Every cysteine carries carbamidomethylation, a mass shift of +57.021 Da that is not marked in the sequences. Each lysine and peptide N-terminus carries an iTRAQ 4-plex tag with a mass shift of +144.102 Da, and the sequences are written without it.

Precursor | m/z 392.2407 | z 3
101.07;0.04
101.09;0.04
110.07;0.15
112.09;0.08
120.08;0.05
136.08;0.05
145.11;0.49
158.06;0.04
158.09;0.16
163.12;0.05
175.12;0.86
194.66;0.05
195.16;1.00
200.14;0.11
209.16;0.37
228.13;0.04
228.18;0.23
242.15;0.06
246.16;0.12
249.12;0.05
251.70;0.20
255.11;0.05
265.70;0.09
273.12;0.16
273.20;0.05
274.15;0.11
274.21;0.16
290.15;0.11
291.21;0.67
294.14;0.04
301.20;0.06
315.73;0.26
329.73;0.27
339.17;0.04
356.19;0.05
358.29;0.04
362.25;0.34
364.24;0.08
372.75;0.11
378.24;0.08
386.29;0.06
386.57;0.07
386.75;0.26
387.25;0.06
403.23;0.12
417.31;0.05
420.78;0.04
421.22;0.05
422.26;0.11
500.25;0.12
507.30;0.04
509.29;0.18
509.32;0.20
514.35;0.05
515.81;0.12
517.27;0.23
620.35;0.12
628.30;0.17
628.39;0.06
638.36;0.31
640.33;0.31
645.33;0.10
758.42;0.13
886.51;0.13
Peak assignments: 175.12 y1 +R, 290.15 y2 +D, 403.23 y3 +L, 517.27 y4 +N, 645.33 y5 +Q, 758.42 y6 +L, 417.31 b1 +K, 209.16 b1++, 265.70 b2++ +L, 329.73 b3++ +Q, 386.75 b4++ +N, 158.09 y1-NH3, 273.12 y2-NH3, 500.25 y4-NH3, 628.30 y5-NH3, 378.24 b4-NH3++, 386.57 parent-NH3+++, 356.19 internal LQN, 101.07 imm(Q), 112.09 imm(R-NH3), 145.11 cleaved tag
Putative peptide: KLQNLDR
How sure: 0.99
Lower-ranked matches: none in contention
Chemical formula: C45[13C]6H91N15[15N]2O14 | Monoisotopic mass: 1173.7073 Da | Precursor error: -6.0 ppm | Share of listed intensity explained: 40% | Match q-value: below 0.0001

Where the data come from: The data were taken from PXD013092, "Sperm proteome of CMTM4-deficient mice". In terms of species, the sample is from Mus musculus. Experimental condition: material: sperm; itraq mix: Cmtm4 knockout and wild type. Protein cleavage by trypsin. Spectra from Q Exactive.